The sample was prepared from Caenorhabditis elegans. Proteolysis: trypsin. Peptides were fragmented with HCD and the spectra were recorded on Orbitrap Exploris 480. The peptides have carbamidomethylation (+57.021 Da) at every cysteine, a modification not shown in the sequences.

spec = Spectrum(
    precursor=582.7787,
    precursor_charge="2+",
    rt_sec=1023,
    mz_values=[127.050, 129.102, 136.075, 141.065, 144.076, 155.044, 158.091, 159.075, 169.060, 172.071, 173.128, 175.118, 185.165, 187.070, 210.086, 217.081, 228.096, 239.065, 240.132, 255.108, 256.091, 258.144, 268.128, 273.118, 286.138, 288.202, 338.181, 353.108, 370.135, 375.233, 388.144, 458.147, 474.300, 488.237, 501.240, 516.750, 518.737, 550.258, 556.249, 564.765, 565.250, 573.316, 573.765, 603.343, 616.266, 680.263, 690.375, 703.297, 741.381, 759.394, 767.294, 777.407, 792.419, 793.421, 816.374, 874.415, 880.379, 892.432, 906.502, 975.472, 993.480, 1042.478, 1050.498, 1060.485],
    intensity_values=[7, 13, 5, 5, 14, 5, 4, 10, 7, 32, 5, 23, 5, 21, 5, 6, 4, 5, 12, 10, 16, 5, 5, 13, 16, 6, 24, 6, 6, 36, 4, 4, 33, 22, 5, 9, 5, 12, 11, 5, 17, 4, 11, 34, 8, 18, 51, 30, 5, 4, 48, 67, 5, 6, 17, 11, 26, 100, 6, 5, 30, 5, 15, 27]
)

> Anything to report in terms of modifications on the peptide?
No modification to report.

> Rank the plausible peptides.
* NGTDSSEVSIR (prob. 99%)

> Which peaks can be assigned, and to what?
892.432 → y8
777.407 → y7
690.375 → y6
375.233 → y3
603.343 → y5
474.300 → y4
172.071 → b2
993.480 → y9
175.118 → y1
488.237 → y9-H2O++
256.091 → b3-NH3
1050.498 → y10
144.076 → a2
273.118 → b3
874.415 → y8-H2O
573.765 → precursor-H2O++
159.075 → int GT
255.108 → b3-H2O
516.750 → y10-H2O++
288.202 → y2
217.081 → int TD
370.135 → b4-H2O
141.065 → int GT-H2O
155.044 → b2-NH3
975.472 → y9-H2O
388.144 → b4
759.394 → y7-H2O
158.091 → y1-NH3
458.147 → b5-NH3

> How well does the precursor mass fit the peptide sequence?
The calculated m/z comes out at 582.7782, for an error of +0.9 ppm.

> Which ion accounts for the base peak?
The peak at m/z 892.432 is assigned to y8, which represents the last 8 residues (DSSEVSIR), charge 1+.